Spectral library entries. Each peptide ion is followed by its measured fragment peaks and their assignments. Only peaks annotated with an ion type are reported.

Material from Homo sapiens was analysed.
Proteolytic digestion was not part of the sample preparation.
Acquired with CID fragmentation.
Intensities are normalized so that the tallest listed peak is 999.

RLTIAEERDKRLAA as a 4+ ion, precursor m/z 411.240
270.193[95] b2
271.176[40] y5-17^2
277.173[45] y7^3
279.690[232] y5^2
320.186[149] y8^3
353.232[105] b3-18
363.202[32] y9^3
371.240[416] b3
386.879[340] y10^3
424.575[58] y11^3
479.774[181] y8^2
484.323[269] b4
518.305[61] b13^3
518.637[65] b13^3 isotope
535.297[51] y9-18^2
542.791[309] b9^2
544.297[528] y9^2
555.364[41] b5
558.378[48] y5
570.816[33] y10-18^2
579.815[999] y10^2
636.358[66] y11^2
ID confidence: 99%

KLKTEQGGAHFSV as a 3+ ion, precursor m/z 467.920
205.119[120] y2
235.109[58] int FS
352.189[74] y3
356.207[42] b6-17^2
384.228[32] b7-18^2
392.690[29] y8-18^2
401.697[24] y8^2
461.918[323] prec-18^3
462.247[999] prec-17^3
517.275[218] b10-17^2
525.788[354] b10^2
572.281[25] y11-17^2
580.787[74] y11^2
590.807[104] b11-17^2
599.323[345] b11^2
617.307[50] y6
628.328[39] y12-18^2
628.831[55] y12-18^2 isotope
634.331[46] b12-17^2
637.330[288] y12^2
642.838[78] b12^2
674.329[77] y7
ID confidence: 99%

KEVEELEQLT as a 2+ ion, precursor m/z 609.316
233.146[36] y2
343.196[32] y3-18
357.213[43] b3
361.206[66] y3
472.239[36] y4-18
486.257[78] b4
490.246[64] y4
493.244[112] b8^2
540.777[58] b9-18^2
541.272[65] b9-17^2
549.787[717] b9^2
586.314[43] y5-17
600.311[999] prec-18^2
728.383[120] b6
732.376[45] y6
857.423[131] b7
861.409[43] y7
985.483[269] b8
1098.564[91] b9
ID confidence: 99%

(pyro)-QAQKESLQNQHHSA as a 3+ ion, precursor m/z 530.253
311.136[306] b3
402.181[303] y7-18^2
451.205[513] y4
511.242[463] y9^2
524.249[999] prec-18^3
562.239[176] y5-17
567.259[481] y10-17^2
568.270[361] b5
575.766[542] y10^2
637.299[355] b6-18
655.304[500] b6
693.308[613] y6
706.840[290] b12^2
768.385[371] b7
ID confidence: 99%

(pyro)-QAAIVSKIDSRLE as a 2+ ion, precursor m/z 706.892
339.201[352] a4
367.198[257] b4
466.266[148] b5
504.277[999] y4
523.795[179] y9^2
619.303[295] y5
698.382[411] prec-17^2
732.390[357] y6
860.482[250] y7
909.502[423] b9
947.519[756] y8
1046.584[252] y9
ID confidence: 99%